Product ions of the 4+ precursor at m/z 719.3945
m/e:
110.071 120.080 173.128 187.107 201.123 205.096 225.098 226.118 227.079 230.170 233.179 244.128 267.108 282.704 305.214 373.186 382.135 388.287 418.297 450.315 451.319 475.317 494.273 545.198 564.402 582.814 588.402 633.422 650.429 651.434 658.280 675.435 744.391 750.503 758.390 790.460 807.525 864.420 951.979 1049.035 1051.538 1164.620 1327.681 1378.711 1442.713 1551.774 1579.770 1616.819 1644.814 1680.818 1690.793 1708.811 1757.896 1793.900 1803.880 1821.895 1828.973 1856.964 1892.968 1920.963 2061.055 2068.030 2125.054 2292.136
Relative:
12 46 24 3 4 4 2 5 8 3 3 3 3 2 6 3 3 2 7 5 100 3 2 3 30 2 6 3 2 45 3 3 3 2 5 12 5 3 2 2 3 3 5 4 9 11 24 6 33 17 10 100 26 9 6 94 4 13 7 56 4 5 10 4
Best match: no peptide assigned
Precursor neutral mass: 2873.549 Da

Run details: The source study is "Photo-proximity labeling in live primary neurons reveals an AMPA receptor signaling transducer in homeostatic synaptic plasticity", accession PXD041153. The sample under study is from Rattus norvegicus. Conditions of this sample: material: primary neurons. Digestion: trypsin. Measurements were performed with Orbitrap Exploris 480 as the instrument. These are deconvoluted peaks, so an ion of higher charge, the precursor included, can appear at its 1+ m/z.